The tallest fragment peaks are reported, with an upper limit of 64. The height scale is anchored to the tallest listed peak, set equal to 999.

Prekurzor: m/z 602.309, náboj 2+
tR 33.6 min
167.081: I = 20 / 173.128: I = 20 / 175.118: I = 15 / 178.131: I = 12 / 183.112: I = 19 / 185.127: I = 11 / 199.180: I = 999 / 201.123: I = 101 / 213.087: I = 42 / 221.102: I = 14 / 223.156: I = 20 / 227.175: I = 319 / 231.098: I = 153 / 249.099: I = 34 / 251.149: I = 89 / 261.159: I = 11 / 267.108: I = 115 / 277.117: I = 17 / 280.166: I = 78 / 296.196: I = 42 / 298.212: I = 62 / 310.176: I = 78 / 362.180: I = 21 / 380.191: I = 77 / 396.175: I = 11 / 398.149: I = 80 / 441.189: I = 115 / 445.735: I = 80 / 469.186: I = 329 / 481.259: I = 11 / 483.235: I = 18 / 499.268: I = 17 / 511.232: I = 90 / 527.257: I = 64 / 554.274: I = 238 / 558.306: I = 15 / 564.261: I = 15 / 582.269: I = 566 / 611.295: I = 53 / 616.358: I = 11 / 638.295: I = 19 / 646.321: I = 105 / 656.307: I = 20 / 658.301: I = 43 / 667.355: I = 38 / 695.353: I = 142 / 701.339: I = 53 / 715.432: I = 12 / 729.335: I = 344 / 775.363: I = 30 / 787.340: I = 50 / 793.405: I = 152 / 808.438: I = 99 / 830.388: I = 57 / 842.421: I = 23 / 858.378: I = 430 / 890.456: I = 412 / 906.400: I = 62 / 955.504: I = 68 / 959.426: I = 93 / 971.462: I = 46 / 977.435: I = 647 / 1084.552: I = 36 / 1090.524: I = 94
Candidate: LIAMEHLFET - 0.99
Mods: none; Chemical formula: C55H86N12O16S; Explained intensity: 55%; Backbone bonds with an ion: 9 of 9; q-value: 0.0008; Observed mass: 1202.603 Da; Termini: one end was not made by the enzyme; Order not fixed by the main ion series: none
Ions assigned:
167.081: I = 20 (?) / 173.128: I = 20 (?) / 175.118: I = 15 (?) / 178.131: I = 12 (?) / 183.112: I = 19 (?) / 185.127: I = 11 (int IA) / 199.180: I = 999 (a2) / 201.123: I = 101 (?) / 213.087: I = 42 (?) / 221.102: I = 14 (?) / 223.156: I = 20 (int HL-CO) / 227.175: I = 319 (b2) / 231.098: I = 153 (y2-H2O) / 249.099: I = 34 (int EH-H2O) / 251.149: I = 89 (int HL) / 261.159: I = 11 (int LF) / 267.108: I = 115 (int EH) / 277.117: I = 17 (int FE) / 280.166: I = 78 (?) / 296.196: I = 42 (?) / 298.212: I = 62 (b3) / 310.176: I = 78 (?) / 362.180: I = 21 (int EHL-H2O) / 380.191: I = 77 (int EHL) / 396.175: I = 11 (y3) / 398.149: I = 80 (int MEH) / 441.189: I = 115 (?) / 445.735: I = 80 (?) / 469.186: I = 329 (int AMEH) / 481.259: I = 11 (?) / 483.235: I = 18 (?) / 499.268: I = 17 (?) / 511.232: I = 90 (int MEHL) / 527.257: I = 64 (int EHLF) / 554.274: I = 238 (?) / 558.306: I = 15 (?) / 564.261: I = 15 (?) / 582.269: I = 566 (?) / 611.295: I = 53 (?) / 616.358: I = 11 (?) / 638.295: I = 19 (?) / 646.321: I = 105 (y5) / 656.307: I = 20 (?) / 658.301: I = 43 (?) / 667.355: I = 38 (a6) / 695.353: I = 142 (b6) / 701.339: I = 53 (?) / 715.432: I = 12 (?) / 729.335: I = 344 (?) / 775.363: I = 30 (y6) / 787.340: I = 50 (?) / 793.405: I = 152 (?) / 808.438: I = 99 (b7) / 830.388: I = 57 (?) / 842.421: I = 23 (?) / 858.378: I = 430 (?) / 890.456: I = 412 (?) / 906.400: I = 62 (y7) / 955.504: I = 68 (b8) / 959.426: I = 93 (y8-H2O) / 971.462: I = 46 (?) / 977.435: I = 647 (y8) / 1084.552: I = 36 (b9) / 1090.524: I = 94 (y9)

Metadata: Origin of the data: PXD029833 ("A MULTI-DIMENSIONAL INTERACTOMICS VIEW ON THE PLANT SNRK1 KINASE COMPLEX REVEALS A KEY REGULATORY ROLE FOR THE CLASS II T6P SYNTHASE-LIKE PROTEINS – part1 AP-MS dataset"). Taxonomy: Arabidopsis thaliana. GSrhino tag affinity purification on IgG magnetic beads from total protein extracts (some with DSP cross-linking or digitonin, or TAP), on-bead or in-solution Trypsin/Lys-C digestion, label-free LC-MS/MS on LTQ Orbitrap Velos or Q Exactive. Enzyme: trypsin.